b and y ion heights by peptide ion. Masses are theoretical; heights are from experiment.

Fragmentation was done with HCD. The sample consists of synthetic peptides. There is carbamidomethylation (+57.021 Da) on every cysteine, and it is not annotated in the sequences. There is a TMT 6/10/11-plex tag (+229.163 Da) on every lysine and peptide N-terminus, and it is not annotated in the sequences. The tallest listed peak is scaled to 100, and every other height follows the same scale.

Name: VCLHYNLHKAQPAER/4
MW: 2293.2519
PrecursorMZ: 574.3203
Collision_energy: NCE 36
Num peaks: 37
175.119 61 y1
329.239 20 b1
370.210 84 b4^2
389.226 6 y8^3
426.921 2 y9^3
451.741 22 b5^2
464.935 2 y10^3
472.251 47 y4
489.269 65 b2
508.763 57 b6^2
514.806 49 y7^2
519.290 16 y11^3
541.978 12 b9^3
564.976 12 y12^3
565.305 35 b7^2
565.657 14 b10^3
583.336 96 y8^2
600.310 10 y5
602.353 96 b3
602.671 4 y13^3
608.343 27 b11^3
633.834 8 b8^2
639.878 49 y9^2
656.014 8 y14^3
664.373 8 b13^3
671.347 45 y6
696.899 92 y10^2
707.387 14 b14^3
739.412 45 b4
778.431 100 y11^2
846.960 16 y12^2
847.982 6 b10^2
902.476 6 b5
983.518 6 y14^2
1016.518 8 b6
1028.605 6 y7
1129.603 8 b7

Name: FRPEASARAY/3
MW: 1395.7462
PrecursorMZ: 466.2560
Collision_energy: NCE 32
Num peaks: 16
182.081 100 y1
253.118 22 y2
267.173 25 b2^2
377.239 10 b1
380.221 7 b4^2
415.740 14 b5^2
432.714 6 y8^2
459.256 13 b6^2
480.257 15 y4
494.774 20 b7^2
567.289 44 y5
572.825 39 b8^2
608.343 23 b9^2
638.326 50 y6
767.368 14 y7
864.421 45 y8

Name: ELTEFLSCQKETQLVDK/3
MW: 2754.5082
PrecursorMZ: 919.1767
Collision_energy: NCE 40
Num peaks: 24
359.213 60 b1
376.276 100 y1
472.297 25 b2
491.303 21 y2
573.345 20 b3
590.371 18 y3
702.387 50 b4
709.935 4 y8^2
847.963 5 b10^2
849.456 34 b5
853.979 3 y10^2
897.495 8 y11^2
912.484 5 b11^2
932.561 12 y6
954.037 3 y12^2
962.540 18 b6
963.008 2 b12^2
1027.037 7 b13^2
1049.572 7 b7
1061.604 11 y7
1142.617 3 y15^2
1190.627 4 b16^2
1209.602 4 b8
1337.661 6 b9

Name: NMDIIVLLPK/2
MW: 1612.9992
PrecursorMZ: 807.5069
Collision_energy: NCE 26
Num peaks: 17
344.213 6 b1
376.276 4 y1
473.328 100 y2
475.254 5 b2
586.413 25 y3
590.281 34 b3
699.497 20 y4
703.365 16 b4
798.565 19 y5
816.449 25 b5
911.649 12 y6
915.517 25 b6
1024.733 18 y7
1028.601 31 b7
1139.760 5 y8
1141.685 43 b8
1270.801 2 y9

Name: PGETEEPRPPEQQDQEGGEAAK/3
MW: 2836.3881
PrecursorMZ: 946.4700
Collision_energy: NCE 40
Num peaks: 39
376.276 89 y1
384.244 16 b2
447.313 51 y2
513.287 51 b3
518.350 58 y3
563.291 10 b8^2
614.335 22 b4
647.393 10 y4
704.414 17 y5
724.865 9 b11^2
743.377 66 b5
761.435 61 y6
788.894 5 b12^2
852.923 6 b13^2
856.918 25 y14^2
872.420 100 b6
890.478 24 y7
910.437 51 b14^2
969.473 11 b7
974.466 9 b15^2
983.495 66 y16^2
1018.537 38 y8
1038.987 10 b16^2
1048.016 7 y17^2
1067.498 7 b17^2
1096.009 5 b18^2
1125.574 6 b8
1133.564 17 y9
1160.530 16 b19^2
1163.061 6 y19^2
1196.049 8 b20^2
1231.567 4 b21^2
1256.094 5 y21^2
1261.622 5 y10
1389.681 5 y11
1518.723 3 y12
1615.776 4 y13
1712.829 7 y14
1819.866 5 b14

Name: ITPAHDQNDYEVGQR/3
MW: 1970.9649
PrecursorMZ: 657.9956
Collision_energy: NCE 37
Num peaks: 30
175.119 28 y1
303.178 2 y2
343.254 15 b1
360.199 13 y3
375.229 16 b5^2
432.742 48 b6^2
444.302 31 b2
459.267 22 y4
496.772 10 b7^2
541.355 2 b3
553.793 6 b8^2
588.310 13 y5
611.307 19 b9^2
612.392 100 b4
680.797 8 y11^2
692.838 4 b10^2
749.451 6 b5
751.373 38 y6
757.360 6 b11^2
764.842 3 y13^2
815.366 2 y14^2
835.405 1 b13^2
864.478 5 b6
866.400 16 y7
899.434 4 b14^2
980.443 23 y8
1108.502 17 y9
1223.529 24 y10
1360.588 2 y11
1431.625 2 y12

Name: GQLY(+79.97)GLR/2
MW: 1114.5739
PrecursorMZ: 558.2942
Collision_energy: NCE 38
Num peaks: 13
175.119 100 y1
287.192 17 b1
288.203 7 y2
345.224 9 y3
415.202 1 y6^2
415.250 34 b2
528.334 41 b3
588.254 7 y4
701.338 6 y5
771.364 14 b4
828.385 33 b5
829.397 10 y6
941.469 21 b6

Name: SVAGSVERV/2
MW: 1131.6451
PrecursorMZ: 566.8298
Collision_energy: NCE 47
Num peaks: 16
118.086 5 y1
274.187 41 y2
317.202 78 b1
403.230 10 y3
416.271 53 b2
487.308 38 b3
502.298 6 y4
508.290 6 b8^2
544.329 70 b4
589.330 2 y5
631.361 100 b5
646.352 6 y6
717.389 22 y7
730.430 17 b6
816.457 6 y8
859.472 16 b7

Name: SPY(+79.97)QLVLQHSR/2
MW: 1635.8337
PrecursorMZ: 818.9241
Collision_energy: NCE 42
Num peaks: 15
175.119 75 y1
262.151 19 y2
317.202 100 b1
399.210 27 y3
414.255 4 b2
527.268 25 y4
640.353 27 y5
657.285 7 b3
739.421 20 y6
785.343 21 b4
852.505 12 y7
898.427 22 b5
980.564 11 y8
997.496 17 b6
1320.646 15 y10

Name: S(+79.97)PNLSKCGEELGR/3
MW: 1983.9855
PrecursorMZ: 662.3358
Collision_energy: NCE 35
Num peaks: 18
175.119 55 y1
232.140 10 y2
345.224 45 y3
397.169 78 b1
474.267 20 y4
583.323 5 b6^2
589.313 9 y8^2
603.310 5 y5
608.264 9 b3
632.829 25 y9^2
660.331 13 y6
689.372 14 y10^2
721.348 4 b4
746.393 11 y11^2
756.370 7 b9^2
794.919 100 y12^2
820.362 12 y7
1264.652 3 y9

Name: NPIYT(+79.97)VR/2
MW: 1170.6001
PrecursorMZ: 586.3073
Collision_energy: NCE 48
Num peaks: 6
175.119 83 y1
274.187 25 y2
344.213 100 b1
441.266 31 b2
554.350 29 b3
717.413 6 b4

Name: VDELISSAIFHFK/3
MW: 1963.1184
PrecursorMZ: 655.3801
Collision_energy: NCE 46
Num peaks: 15
329.239 9 b1
330.705 14 y3^2
376.276 45 y1
444.266 32 b2
523.344 78 y2
573.308 79 b3
660.403 20 y3
686.392 100 b4
799.476 24 b5
807.471 8 y4
886.508 13 b6
920.556 1 y5
973.540 10 b7
1044.578 6 b8
1157.661 2 b9

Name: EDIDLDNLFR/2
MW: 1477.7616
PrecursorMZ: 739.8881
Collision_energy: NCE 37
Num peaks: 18
175.119 53 y1
322.187 9 y2
359.213 20 b1
435.271 6 y3
474.240 62 b2
549.314 100 y4
587.324 15 b3
664.341 6 y5
702.351 76 b4
777.425 55 y6
815.435 13 b5
892.452 9 y7
930.462 54 b6
1005.536 24 y8
1044.505 33 b7
1120.563 11 y9
1157.589 8 b8
1304.657 6 b9

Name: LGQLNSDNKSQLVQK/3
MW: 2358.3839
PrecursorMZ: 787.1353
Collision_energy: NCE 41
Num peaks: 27
343.254 68 b1
376.276 100 y1
400.276 47 b2
504.334 84 y2
528.334 77 b3
603.403 51 y3
641.418 24 b4
644.921 9 y7^2
701.943 39 y8^2
714.914 11 b9^2
716.487 26 y4
755.461 23 b5
758.430 13 b10^2
759.456 3 y9^2
802.972 5 y10^2
822.459 28 b11^2
842.493 6 b6
844.545 9 y5
859.994 8 y11^2
879.002 14 b12^2
916.536 6 y12^2
928.536 8 b13^2
931.577 19 y6
957.520 36 b7
992.565 5 b14^2
1009.076 7 y14^2
1071.563 10 b8